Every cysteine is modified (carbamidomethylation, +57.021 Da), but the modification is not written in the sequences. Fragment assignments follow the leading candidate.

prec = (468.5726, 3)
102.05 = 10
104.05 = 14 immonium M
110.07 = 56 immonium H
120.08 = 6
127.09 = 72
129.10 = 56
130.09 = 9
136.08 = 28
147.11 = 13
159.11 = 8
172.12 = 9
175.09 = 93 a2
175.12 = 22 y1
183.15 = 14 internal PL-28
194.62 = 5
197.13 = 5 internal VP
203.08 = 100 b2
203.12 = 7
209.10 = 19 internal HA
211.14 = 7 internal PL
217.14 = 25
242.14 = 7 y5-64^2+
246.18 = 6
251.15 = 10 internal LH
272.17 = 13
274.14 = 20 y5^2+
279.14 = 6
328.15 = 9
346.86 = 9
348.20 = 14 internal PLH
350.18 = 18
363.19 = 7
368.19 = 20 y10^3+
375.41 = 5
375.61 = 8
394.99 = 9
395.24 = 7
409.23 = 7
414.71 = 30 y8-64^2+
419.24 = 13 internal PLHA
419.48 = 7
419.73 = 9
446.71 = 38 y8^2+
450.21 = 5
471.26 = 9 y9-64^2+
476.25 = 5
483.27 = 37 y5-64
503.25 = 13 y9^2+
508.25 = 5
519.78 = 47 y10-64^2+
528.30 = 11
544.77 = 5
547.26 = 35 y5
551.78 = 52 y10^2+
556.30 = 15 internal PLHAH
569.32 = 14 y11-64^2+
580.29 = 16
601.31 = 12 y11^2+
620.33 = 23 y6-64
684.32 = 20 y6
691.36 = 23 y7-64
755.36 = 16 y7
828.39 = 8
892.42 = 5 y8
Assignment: AMVPLHAHPAGM[Oxidation]R
Reliability: very strong
Elemental formula: C60H98N20O15S2
Calculated monoisotopic mass: 1402.6962 Da
Precursor mass error: -0.2 ppm
Share of listed intensity explained: 66%
Bonds covered: 8 of 12
Organism: Mus musculus

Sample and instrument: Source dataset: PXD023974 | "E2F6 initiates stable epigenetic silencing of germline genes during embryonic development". Origin (species): Mus musculus. The study asks how the transcription factor E2F6, a PRC1.6 subunit, targets DNA methylation silencing to germline genes in early mouse embryonic development. For the proteomics part, anti-HA immunoprecipitations from nuclear extracts of mouse embryonic stem cells stably expressing 3xHA-E2F6 were compared with immunoprecipitations from untransfected control cells to identify E2F6 interaction partners. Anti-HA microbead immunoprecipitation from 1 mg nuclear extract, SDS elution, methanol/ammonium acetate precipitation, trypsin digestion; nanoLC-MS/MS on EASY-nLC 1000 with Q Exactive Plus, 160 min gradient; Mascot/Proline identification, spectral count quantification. Sample conditions: strain: E14TG2a embryonic stem cells; material: nuclear extract; genotype: 3xHA-E2F6 expressing; treatment: anti-HA immunoprecipitation. The experiment used Q Exactive Plus as its mass spectrometer.